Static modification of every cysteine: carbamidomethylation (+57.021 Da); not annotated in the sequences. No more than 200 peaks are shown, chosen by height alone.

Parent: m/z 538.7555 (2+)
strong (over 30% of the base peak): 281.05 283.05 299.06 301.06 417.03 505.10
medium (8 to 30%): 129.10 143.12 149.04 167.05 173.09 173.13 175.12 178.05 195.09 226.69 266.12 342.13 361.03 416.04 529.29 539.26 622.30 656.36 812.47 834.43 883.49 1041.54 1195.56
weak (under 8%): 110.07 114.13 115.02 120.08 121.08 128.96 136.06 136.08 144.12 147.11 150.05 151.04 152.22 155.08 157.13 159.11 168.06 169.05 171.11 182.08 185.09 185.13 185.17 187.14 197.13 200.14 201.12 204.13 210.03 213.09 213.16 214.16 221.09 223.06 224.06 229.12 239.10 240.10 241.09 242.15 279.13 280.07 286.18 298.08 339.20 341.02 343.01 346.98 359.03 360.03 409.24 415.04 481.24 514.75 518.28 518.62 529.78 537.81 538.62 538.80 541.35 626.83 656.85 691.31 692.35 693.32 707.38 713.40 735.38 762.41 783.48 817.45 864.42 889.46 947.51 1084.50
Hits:
1. DPELSTVCR [probable]
Modifications: only the fixed ones
Theoretical neutral mass: 1075.4968 Da
Bonds covered: 5 of 8
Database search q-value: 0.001
Source protein: tRNA-uridine aminocarboxypropyltransferase 2 (DTWD2, Q8NBA8)
Location: 136-144
Peak assignments:
y1 +R	175.12
y5	622.30
y6 +L	735.38
y7 +E	864.42
y8^2 +P	481.24
b2 +DP	213.09
b3 +E	342.13
a2	185.09

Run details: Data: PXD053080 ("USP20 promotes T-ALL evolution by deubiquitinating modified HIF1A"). organism=Homo sapiens. Experimental condition: material: cell lysate immunoprecipitate; genotype: USP20-Flag overexpression; treatment: anti-Flag (USP20-Flag) pull-down. The proteins were cleaved with trypsin. Acquired on Orbitrap Exploris 480. Where isotope peaks gave a fragment's charge, it was converted to its singly charged m/z.